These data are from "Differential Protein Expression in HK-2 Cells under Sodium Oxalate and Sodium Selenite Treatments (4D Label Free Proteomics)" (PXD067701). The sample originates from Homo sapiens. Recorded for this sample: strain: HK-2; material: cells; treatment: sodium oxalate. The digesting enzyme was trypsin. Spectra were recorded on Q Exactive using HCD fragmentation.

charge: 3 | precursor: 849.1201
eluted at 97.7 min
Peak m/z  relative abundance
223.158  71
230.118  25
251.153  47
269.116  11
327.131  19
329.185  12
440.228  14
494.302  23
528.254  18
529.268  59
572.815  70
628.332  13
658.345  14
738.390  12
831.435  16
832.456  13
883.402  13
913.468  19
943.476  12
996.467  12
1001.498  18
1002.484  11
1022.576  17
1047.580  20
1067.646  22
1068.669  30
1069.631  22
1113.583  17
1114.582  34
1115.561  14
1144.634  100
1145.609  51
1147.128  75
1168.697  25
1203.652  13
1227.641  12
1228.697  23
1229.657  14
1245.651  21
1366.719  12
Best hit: TQVTPTSLSAQWTPPNVQLTGYR (prob. 90%)
Modifications: none | Chemical formula: C113H177N31O36 | Cleavages seen: 7 of 22 | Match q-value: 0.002 | Protein: Fibronectin (FN1, P02751) | Position in protein: 1822-1844 | Species: Homo sapiens | Measured neutral mass: 2544.338 Da | Peptide ends: one end was not made by the enzyme | Order taken from the database: T1-Q2, T4-T6, S7-Q11, P15-R23
Annotated peaks: 1047.580 -> y9, 1144.634 -> y10, 572.815 -> y10++, 1245.651 -> y11, 230.118 -> b2, 329.185 -> b3, 628.332 -> b6, 1114.582 -> b11, 1227.641 -> y11-H2O, 1001.498 -> y18-NH3++